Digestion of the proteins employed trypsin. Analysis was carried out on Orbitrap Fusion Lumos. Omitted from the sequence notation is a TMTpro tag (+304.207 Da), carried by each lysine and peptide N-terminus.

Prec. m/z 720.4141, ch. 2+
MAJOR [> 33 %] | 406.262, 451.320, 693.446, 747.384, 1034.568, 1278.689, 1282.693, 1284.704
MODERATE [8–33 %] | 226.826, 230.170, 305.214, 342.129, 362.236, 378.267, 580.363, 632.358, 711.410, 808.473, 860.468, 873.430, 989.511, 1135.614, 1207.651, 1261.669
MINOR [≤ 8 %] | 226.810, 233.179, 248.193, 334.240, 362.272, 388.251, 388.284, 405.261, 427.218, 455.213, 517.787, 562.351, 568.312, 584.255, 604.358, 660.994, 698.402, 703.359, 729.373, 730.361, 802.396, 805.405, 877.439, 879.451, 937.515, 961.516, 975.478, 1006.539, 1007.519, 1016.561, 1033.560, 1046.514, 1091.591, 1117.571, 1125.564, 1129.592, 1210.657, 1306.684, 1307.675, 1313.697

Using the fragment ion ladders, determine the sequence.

With m/z 720.4141 and charge 2+, the precursor has a neutral mass of 1438.814 Da.

Stepping through the y ions from the C-terminus, beginning from water plus a proton (19.018):
y1 451.320: +432.302 = K(+304.21)
y2 580.363: +129.043 = E
y3 693.446: +113.083 = L/I
y4 808.473: +115.027 = D
y5 937.515: +129.042 = E
y6 1034.568: +97.053 = P
The whole peptide (MH+) lies 405.25 above the last y ion, matching T with the terminal +304.21

The b-ion series, read from the N-terminus, with a start of 1.007 (one proton):
b1 406.262: +405.255 = T with the terminal +304.21
b3 632.358: +226.096 = a gap that may be E + P (this step gives no order)
b4 747.384: +115.026 = D
b5 860.468: +113.084 = L/I
b6 989.511: +129.043 = E
End of the b ladder to MH+ - H2O: 432.30 = K(+304.21)

The peptide in the match is TPEDIEK, at 1438.816 Da by calculation. The mass differences alone cannot distinguish L from I.

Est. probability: 0.99
Ion assignments: 1034.568 is y6; 406.262 is b1; 747.384 is b4; 693.446 is y3; 451.320 is y1; 580.363 is y2; 305.214 is intact tag; 378.267 is a1; 989.511 is b6; 808.473 is y4; 860.468 is b5; 711.410 is precursor-H2O 2+; 632.358 is b3; 342.129 is internal PED; 584.255 is internal PEDIE; 1016.561 is y6-H2O; 937.515 is y5; 455.213 is internal PEDI; 517.787 is y6 2+; 562.351 is y2-H2O; 961.516 is a6; 729.373 is b4-H2O; 604.358 is a3